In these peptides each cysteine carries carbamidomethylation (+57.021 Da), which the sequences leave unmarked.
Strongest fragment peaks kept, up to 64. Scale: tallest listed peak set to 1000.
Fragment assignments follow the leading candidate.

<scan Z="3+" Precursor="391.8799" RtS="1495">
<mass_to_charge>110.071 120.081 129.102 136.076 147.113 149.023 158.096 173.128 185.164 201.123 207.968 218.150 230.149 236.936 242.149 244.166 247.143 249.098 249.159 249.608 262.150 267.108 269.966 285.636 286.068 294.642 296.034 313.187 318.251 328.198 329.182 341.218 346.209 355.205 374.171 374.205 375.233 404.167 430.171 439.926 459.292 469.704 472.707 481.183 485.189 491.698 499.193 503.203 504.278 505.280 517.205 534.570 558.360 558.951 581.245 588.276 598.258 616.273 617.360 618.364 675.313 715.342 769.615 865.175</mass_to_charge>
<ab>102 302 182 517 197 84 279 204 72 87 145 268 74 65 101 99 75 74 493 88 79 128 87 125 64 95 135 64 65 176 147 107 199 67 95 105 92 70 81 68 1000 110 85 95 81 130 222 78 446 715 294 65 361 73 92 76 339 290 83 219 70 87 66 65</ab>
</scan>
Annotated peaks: y1 at 147.113 | y2 at 218.150 | y3 at 346.209 | y4 at 459.292 | y4++ at 230.149 | y5 at 558.360 | b2 at 267.108 | b3 at 430.171 | b4 at 517.205 | b5 at 616.273 | b6 at 715.342 | y1-H2O at 129.102 | y2-NH3 at 201.123 | y3-H2O at 328.198 | y3-NH3 at 329.182 | b2-H2O at 249.098 | b4-H2O at 499.193 | b5-H2O at 598.258 | a5 at 588.276 | internal IQ at 242.149 | internal IQA at 313.187 | internal VIQ at 341.218 | imm. H at 110.071 | imm. Y at 136.076
Best candidate: EHYSVVIQAK - 0.99
Matched intensity: 48%; Backbone bonds with an ion: 8 of 9; Neutral mass: 1172.618 Da; Order not shown by the fragments: E1-H2

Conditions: Conditions of this sample: run type: standard. Fragmentation used: HCD. The sample consists of synthetic peptides.